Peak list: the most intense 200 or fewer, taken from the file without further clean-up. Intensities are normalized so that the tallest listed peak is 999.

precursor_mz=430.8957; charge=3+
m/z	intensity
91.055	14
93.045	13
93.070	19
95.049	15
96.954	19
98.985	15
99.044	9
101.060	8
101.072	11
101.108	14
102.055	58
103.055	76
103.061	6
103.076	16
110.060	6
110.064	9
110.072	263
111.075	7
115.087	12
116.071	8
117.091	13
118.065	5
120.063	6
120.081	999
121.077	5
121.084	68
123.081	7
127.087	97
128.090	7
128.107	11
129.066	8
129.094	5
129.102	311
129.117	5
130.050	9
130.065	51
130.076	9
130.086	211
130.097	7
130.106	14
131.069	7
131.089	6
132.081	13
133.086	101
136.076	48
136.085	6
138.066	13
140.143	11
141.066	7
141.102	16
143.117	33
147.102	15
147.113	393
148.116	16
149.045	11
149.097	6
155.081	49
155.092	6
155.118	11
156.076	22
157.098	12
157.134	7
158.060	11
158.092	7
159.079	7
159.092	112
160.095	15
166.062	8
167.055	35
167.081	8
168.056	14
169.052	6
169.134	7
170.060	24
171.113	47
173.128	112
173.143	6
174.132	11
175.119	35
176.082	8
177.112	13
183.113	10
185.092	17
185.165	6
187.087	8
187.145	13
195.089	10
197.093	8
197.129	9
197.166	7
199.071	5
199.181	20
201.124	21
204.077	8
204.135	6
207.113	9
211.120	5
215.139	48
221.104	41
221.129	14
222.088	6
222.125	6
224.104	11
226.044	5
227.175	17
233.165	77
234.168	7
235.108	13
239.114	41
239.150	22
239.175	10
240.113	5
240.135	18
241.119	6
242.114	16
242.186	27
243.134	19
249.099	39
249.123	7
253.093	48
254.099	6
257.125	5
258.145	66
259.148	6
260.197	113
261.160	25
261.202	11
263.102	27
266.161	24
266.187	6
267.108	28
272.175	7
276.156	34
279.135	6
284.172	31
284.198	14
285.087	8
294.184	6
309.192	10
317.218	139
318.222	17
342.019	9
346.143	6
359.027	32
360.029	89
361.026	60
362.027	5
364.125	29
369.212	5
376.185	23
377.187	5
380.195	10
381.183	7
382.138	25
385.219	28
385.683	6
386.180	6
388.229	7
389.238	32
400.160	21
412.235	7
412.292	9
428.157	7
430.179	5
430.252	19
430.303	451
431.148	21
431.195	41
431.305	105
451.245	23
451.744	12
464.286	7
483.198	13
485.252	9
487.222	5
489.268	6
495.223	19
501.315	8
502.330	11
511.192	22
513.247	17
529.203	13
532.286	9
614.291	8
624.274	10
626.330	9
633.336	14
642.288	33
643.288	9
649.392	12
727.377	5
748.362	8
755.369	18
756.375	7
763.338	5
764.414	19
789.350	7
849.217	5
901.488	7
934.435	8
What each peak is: 147.113 [y1] | 276.156 [y2] | 389.238 [y3] | 649.392 [y5] | 764.414 [y6] | 451.245 [y7++] | 261.160 [b2] | 642.288 [b5] | 789.350 [b6] | 129.102 [y1-H2O] | 130.086 [y1-NH3] | 258.145 [y2-H2O] | 624.274 [b5-H2O] | 233.165 [a2] | 614.291 [a5] | 199.181 [internal LL-CO] | 215.139 [internal LE-CO] | 227.175 [internal LL] | 235.108 [internal DF-CO] | 239.114 [internal EH-CO] | 243.134 [internal LE] | 249.099 [internal EH-H2O] | 253.093 [internal HD] | 263.102 [internal DF] | 267.108 [internal EH] | 364.125 [internal EHD-H2O] | 376.185 [internal DFL] | 380.195 [internal LEH] | 382.138 [internal EHD] | 400.160 [internal HDF] | 489.268 [internal DFLL] | 495.223 [internal LEHD] | 513.247 [internal HDFL] | 529.203 [internal EHDF] | 101.108 [K immonium] | 102.055 [E immonium] | 110.072 [H immonium] | 120.081 [F immonium] | 111.075 [H immonium iso1] | 121.084 [F immonium iso1] | 148.116 [y1 iso1] | 234.168 [a2 iso1] | 254.099 [internal HD iso1] | 259.148 [y2-H2O iso1] | 377.187 [internal DFL iso1] | 451.744 [y7++ iso1] | 643.288 [b5 iso1]
Suggested sequence: FLEHDFLLEK, almost certain, 99%
Calculated monoisotopic mass: 1289.6656 Da
Mass error: -0.2 ppm
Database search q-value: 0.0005
Order not shown by the fragments: F1-L2

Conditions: Digestion protease: trypsin. Fragmentation = HCD.